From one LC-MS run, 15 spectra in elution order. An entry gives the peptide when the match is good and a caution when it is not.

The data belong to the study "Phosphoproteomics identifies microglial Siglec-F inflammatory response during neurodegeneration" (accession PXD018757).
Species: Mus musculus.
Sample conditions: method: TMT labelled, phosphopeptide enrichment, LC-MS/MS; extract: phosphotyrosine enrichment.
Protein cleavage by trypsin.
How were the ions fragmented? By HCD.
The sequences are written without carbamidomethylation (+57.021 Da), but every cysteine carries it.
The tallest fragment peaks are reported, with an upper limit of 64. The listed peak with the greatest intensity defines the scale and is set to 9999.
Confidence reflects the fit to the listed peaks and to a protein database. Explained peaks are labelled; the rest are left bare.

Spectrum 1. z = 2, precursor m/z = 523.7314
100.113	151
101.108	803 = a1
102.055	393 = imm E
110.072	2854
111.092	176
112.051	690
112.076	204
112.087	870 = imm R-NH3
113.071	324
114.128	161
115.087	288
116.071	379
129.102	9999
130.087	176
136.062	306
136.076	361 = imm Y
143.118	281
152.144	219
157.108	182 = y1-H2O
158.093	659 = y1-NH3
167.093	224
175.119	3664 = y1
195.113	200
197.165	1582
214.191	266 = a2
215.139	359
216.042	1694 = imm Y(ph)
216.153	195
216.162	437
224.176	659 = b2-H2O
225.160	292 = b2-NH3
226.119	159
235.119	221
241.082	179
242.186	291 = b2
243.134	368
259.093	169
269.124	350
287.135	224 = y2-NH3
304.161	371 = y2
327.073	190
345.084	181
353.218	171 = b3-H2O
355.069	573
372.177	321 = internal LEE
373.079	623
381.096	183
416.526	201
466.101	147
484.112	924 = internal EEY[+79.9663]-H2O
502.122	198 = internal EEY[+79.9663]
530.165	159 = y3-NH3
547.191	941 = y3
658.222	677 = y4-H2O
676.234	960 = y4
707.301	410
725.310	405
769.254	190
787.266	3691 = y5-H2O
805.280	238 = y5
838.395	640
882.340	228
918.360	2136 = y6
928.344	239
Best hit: KLEEY[+79.9663]ER (very strong, 99%)
Precursor mass error: +0.1 ppm | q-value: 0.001 | Source protein: Ras/Rap GTPase-activating protein SynGAP (Syngap1, F6SEU4) | Stretches of unproven order: none

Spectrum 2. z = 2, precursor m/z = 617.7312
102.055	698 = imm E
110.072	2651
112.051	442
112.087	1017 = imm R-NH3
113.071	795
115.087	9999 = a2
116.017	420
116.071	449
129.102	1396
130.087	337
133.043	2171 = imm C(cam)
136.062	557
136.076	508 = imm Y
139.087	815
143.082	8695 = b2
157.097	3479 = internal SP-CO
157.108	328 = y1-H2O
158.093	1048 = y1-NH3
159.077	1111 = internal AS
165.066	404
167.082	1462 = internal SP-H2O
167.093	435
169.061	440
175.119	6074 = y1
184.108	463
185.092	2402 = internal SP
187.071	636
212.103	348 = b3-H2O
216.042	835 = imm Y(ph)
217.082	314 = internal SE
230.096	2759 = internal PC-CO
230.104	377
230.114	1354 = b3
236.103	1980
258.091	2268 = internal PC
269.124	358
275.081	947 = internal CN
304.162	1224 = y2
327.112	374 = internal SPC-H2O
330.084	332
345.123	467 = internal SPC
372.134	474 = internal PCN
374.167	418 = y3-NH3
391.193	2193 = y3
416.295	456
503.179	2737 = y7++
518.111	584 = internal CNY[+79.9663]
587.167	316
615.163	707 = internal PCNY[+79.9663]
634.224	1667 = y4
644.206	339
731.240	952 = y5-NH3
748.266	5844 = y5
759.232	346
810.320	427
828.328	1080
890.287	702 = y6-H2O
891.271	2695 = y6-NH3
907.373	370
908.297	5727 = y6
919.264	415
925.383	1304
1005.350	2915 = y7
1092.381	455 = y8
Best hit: AASPCNY[+79.9663]SER (very strong, 99%)
Precursor mass error: -0.6 ppm | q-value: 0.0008 | Source protein: Brain-enriched guanylate kinase-associated protein (Begain, Q68EF6) | Stretches of unproven order: none

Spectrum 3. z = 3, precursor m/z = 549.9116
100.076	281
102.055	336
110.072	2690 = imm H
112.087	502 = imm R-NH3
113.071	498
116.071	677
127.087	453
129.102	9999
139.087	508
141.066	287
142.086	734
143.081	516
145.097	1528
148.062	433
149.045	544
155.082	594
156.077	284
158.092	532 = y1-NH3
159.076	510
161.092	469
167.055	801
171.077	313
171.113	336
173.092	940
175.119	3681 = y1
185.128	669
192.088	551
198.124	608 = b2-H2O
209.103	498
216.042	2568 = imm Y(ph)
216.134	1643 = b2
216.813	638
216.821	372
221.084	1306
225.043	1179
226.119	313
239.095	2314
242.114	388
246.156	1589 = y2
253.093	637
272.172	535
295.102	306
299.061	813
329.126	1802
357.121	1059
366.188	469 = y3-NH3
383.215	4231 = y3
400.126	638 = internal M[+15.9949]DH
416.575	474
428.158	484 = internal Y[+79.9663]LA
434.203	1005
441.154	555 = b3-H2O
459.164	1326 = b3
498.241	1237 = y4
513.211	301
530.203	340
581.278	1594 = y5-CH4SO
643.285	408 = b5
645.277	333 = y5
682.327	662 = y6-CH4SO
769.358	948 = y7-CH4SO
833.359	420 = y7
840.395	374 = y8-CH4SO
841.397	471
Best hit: SKY[+79.9663]LATASTM[+15.9949]DHAR (very strong, 98%)
Precursor mass error: +0.4 ppm | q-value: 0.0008 | Source protein: Myelin basic protein (Mbp, P04370) | Stretches of unproven order: S1-K2, L4-A5, T6-A7, S8-T9

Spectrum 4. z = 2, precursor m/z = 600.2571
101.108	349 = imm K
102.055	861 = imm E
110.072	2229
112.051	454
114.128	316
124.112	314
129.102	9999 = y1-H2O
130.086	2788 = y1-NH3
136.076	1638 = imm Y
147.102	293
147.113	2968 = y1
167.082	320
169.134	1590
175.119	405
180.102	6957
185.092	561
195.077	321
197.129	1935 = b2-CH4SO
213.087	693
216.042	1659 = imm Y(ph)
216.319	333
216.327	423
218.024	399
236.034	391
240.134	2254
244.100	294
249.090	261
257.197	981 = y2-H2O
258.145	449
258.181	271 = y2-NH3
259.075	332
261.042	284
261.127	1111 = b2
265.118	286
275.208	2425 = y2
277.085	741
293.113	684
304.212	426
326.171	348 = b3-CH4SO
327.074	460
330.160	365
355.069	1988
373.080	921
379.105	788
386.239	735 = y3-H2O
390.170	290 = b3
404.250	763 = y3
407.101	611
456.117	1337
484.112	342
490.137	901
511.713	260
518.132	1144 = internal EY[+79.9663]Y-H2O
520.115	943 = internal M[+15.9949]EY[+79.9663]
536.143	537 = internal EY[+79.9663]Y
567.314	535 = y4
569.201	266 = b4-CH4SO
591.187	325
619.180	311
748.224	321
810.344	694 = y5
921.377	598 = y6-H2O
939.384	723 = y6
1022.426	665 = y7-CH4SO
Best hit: IM[+15.9949]EY[+79.9663]YEKK (very strong, 98%)
Precursor mass error: +1.3 ppm | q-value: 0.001 | Source protein: V-type proton ATPase subunit E 1 (Atp6v1e1, P50518) | Stretches of unproven order: I1-M2

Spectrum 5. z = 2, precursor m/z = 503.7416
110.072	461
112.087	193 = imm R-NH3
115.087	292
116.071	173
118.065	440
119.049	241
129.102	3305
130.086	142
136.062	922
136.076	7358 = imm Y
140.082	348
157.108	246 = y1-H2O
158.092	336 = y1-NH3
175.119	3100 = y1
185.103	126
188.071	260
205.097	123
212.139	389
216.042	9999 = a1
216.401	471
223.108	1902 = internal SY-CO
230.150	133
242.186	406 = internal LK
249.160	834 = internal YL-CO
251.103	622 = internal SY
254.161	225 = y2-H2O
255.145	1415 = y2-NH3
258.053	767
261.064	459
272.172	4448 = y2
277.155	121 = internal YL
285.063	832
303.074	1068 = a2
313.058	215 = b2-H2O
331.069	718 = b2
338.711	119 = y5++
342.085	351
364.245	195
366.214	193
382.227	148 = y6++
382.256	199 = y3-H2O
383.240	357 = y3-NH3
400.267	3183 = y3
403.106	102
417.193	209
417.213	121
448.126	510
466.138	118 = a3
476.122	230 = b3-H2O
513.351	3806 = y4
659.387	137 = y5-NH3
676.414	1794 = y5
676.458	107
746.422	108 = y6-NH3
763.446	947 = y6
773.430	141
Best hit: Y[+79.9663]SYLKPR (very strong, 99%)
Precursor mass error: +0.2 ppm | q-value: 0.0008 | Source protein: ATP synthase F(0) complex subunit e, mitochondrial (Atp5me, Q06185) | Stretches of unproven order: none

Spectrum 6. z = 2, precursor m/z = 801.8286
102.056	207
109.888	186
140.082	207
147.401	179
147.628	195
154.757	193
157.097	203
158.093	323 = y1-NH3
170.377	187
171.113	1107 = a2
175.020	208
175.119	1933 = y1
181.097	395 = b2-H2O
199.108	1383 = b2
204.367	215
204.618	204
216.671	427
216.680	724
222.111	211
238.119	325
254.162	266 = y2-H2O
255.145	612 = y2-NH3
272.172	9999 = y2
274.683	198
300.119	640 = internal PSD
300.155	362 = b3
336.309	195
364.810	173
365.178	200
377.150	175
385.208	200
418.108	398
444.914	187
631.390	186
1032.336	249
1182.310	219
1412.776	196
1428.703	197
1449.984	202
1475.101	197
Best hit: TPTPSDLY[+79.9663]CTDPR (moderate, 65%); alternatively TPTPS[+79.9663]DLYCTDPR (very weak, 10%); alternatively TPTPSDLYCT[+79.9663]DPR (very weak, 5%); alternatively anything else (very weak, 20%)
Localization is not certain.
Source protein: Apical junction component 1 homolog (Ajm1, A2AJA9)

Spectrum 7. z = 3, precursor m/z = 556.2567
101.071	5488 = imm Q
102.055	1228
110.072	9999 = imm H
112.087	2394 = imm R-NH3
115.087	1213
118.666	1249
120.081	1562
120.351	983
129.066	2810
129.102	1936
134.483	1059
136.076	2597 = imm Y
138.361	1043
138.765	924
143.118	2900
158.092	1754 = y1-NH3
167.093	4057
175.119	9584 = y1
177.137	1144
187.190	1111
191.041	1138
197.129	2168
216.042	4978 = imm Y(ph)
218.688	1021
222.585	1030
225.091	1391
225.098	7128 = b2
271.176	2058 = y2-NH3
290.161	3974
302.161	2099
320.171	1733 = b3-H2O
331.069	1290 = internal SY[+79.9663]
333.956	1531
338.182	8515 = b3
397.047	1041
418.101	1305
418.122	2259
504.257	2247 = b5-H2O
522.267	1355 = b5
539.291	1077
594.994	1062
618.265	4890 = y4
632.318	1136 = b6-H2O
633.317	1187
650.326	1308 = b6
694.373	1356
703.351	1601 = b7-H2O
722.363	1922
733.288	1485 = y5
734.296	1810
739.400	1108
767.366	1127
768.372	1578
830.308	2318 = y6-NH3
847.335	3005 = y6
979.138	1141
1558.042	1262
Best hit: HSLPSQAVNDSY[+79.9663]LR (very strong, 99%)
Precursor mass error: -1.8 ppm | Source protein: Glutamate receptor ionotropic, NMDA 2A (Grin2a, P35436) | Stretches of unproven order: H1-S2, P4-S5, A7-V8, S11-L13

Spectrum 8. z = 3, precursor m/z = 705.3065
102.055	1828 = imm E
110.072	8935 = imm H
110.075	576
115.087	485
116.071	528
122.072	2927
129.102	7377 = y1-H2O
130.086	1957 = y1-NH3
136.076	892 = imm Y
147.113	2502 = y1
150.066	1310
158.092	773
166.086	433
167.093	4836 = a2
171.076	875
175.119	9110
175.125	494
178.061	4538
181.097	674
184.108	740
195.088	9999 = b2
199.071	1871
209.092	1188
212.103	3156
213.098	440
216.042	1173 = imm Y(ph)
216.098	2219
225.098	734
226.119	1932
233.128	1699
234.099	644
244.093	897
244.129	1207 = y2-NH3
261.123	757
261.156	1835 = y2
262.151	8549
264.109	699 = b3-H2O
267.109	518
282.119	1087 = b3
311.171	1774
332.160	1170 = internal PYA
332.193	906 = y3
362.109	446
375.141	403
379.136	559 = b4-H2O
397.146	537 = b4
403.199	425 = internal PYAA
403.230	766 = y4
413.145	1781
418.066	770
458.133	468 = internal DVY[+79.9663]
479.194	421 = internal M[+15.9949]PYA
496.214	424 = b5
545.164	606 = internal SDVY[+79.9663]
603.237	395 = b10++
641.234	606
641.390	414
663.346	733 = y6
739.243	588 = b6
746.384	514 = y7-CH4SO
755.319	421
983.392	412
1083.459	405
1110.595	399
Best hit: GHSDVY[+79.9663]ISEHVM[+15.9949]PYAANK (very strong, 98%)
Precursor mass error: +0.0 ppm | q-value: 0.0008 | Source protein: Glutamate receptor ionotropic, NMDA 2A (Grin2a, P35436) | Stretches of unproven order: G1-H2, I7-H10, V11-M12, P13-Y14

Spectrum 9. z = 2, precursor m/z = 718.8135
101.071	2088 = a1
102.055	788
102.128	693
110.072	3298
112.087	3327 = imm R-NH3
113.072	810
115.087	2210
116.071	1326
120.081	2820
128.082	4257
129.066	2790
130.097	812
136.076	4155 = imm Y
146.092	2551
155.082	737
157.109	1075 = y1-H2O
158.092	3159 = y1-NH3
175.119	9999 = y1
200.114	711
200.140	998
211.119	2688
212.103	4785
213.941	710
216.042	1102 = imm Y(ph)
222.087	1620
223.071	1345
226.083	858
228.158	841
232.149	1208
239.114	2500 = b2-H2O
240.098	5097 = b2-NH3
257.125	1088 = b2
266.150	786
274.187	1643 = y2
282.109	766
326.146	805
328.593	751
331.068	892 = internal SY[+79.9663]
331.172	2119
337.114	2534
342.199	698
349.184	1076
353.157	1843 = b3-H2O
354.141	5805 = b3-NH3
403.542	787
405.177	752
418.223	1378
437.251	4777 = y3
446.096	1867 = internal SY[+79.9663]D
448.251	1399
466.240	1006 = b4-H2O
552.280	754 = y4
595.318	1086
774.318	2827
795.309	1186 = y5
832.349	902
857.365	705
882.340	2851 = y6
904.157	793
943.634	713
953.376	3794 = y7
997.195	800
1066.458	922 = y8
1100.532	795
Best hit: QQNLASY[+79.9663]DYVR (very strong, 98%)
Precursor mass error: -0.6 ppm | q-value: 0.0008 | Source protein: Plectin (Plec, Q9QXS1) | Stretches of unproven order: none

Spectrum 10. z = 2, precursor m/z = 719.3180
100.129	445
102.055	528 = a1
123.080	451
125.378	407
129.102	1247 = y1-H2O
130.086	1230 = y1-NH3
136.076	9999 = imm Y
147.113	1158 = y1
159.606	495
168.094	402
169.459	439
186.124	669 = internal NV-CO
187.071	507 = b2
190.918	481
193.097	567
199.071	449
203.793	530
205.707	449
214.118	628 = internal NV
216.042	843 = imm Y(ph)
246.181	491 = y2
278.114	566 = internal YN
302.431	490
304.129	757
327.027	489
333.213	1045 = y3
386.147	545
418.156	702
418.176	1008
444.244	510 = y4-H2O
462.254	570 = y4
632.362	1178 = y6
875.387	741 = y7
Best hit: EGYNVY[+79.9663]GIESVK (strong, 90%); alternatively EGY[+79.9663]NVYGIESVK (very weak, 10%)
Localization is not certain.
Precursor mass error: -0.7 ppm | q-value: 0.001 | Source protein: Glutamate receptor 2 (Gria2, P23819) | Stretches of unproven order: E1-G2, Y3-V5, G7-I8

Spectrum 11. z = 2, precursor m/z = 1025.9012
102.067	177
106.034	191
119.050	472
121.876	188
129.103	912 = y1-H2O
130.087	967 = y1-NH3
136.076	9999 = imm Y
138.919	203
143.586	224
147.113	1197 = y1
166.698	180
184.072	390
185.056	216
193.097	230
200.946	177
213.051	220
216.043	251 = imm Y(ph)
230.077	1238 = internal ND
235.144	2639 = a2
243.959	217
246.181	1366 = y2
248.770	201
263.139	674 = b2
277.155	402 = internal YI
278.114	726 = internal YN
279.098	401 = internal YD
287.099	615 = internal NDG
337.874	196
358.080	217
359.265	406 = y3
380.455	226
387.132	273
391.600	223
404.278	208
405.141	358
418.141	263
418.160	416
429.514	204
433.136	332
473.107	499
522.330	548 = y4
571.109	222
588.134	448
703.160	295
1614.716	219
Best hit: VYNDGY[+79.9663]DDDNYDYIVK (moderate, 65%); alternatively VYNDGYDDDNY[+79.9663]DYIVK (very weak, 20%)
Localization is not certain.
Source protein: Dual specificity tyrosine-phosphorylation-regulated kinase 1A (Dyrk1a, Q61214)

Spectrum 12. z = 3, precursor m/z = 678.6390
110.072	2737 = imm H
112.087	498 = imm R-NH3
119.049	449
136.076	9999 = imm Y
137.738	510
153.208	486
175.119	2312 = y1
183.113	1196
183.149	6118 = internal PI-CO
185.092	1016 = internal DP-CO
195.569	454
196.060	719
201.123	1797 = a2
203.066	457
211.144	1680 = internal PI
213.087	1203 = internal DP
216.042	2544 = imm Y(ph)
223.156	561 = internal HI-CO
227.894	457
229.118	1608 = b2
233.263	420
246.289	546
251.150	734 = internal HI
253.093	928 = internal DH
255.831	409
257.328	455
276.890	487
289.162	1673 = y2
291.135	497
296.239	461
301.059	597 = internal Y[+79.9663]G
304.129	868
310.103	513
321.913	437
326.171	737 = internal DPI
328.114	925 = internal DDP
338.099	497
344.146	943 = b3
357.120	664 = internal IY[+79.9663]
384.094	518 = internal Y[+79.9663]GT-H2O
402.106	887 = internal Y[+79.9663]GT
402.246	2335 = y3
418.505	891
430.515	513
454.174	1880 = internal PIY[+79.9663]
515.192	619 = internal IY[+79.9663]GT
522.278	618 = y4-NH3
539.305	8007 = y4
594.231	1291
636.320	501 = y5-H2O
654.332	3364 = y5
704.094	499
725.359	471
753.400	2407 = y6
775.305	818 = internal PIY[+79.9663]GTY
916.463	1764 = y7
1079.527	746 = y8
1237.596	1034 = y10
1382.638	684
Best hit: IDDPIY[+79.9663]GTYYVDHINR (strong, 95%)
Precursor mass error: +1.0 ppm | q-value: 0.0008 | Stretches of unproven order: I1-D2, P4-Y6, G7-T8

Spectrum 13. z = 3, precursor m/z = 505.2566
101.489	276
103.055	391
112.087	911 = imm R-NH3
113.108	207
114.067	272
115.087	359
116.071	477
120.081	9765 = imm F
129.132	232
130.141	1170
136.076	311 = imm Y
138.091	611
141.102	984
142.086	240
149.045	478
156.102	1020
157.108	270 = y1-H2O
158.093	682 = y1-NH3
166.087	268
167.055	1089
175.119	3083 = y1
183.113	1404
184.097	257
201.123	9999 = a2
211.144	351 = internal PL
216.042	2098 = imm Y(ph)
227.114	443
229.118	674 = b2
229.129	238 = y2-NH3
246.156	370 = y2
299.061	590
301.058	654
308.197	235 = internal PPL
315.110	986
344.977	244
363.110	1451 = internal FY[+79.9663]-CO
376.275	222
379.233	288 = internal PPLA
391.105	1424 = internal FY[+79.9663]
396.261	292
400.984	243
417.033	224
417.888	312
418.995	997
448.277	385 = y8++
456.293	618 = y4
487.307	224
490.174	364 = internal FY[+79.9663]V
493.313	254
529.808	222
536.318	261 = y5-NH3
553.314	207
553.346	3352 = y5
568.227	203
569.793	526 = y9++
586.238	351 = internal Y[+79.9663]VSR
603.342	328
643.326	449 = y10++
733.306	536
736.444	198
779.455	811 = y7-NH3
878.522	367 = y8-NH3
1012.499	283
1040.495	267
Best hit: DLFY[+79.9663]VSRPPLAR (very strong, 99%)
Precursor mass error: -0.7 ppm | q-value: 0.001 | Source protein: Ras/Rap GTPase-activating protein SynGAP (Syngap1, F6SEU4) | Stretches of unproven order: D1-L2, V5-R7, P9-L10

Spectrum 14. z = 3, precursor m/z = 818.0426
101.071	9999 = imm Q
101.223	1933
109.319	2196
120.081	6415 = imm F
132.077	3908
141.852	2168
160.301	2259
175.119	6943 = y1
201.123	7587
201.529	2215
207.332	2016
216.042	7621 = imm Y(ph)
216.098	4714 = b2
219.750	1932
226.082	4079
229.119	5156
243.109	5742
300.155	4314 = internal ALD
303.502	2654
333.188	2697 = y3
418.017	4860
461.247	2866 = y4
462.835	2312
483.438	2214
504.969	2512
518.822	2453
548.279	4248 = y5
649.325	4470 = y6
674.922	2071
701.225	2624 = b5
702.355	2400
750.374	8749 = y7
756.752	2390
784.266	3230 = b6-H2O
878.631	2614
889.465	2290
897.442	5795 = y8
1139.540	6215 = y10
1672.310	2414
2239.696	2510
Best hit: NTY[+79.9663]NQTALDIVNQFTTSQASR (very strong, 98%)
Precursor mass error: -0.3 ppm | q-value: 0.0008 | Source protein: Caskin-2 (Caskin2, Q8VHK1) | Stretches of unproven order: N1-T2, Y3-Q5, T6-V11, N12-Q13, A19-S20

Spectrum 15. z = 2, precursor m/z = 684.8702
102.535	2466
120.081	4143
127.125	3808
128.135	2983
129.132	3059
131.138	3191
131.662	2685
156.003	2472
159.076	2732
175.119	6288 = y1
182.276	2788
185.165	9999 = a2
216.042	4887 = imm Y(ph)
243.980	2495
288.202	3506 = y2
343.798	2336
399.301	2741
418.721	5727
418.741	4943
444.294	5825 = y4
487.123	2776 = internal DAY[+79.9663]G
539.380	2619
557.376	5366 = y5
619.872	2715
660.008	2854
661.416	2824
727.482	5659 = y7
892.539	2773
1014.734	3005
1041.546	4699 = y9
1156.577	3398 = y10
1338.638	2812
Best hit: VLDAY[+79.9663]GLLGVLR (very strong, 99%)
Precursor mass error: +3.2 ppm | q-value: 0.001 | Source protein: Synaptojanin-1 (Synj1, Q8CHC4) | Stretches of unproven order: V1-L2, A4-Y5, G6-L7, G9-V10